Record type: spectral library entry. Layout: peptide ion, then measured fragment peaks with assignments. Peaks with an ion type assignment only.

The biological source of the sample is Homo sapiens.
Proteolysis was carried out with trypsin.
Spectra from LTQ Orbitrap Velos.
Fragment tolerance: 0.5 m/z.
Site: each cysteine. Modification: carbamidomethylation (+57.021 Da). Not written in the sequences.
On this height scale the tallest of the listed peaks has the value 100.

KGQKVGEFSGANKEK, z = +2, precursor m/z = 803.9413
{442.28, 5.8} (b4)
{518.22, 5.8} (y4)
{523.30, 18.2} (b5-H2O)
{646.28, 5.8} (y6)
{702.59, 8.3} (y13-H2O(2+))
{727.44, 10.5} (b7)
{730.77, 57.8} (b14(2+) or y14-H2O(2+))
{733.46, 7.8} (y7)
{740.01, 100.0} (y14(2+))
{794.96, 83.4} (parent-H2O(2+))
{874.41, 5.2} (b8)
{880.34, 12.3} (y8)
{881.36, 5.6} (y8 13C)
{1048.38, 5.4} (y10-H2O)
{1066.30, 33.5} (y10)
{1067.46, 8.5} (y10 13C)
{1089.43, 6.1} (b11)
{1090.41, 4.9} (b11 13C)
{1165.39, 13.1} (y11)
{1166.44, 7.7} (y11 13C)
{1203.63, 9.7} (b12)
{1331.67, 8.5} (b13)
Confidence in the match: 0.90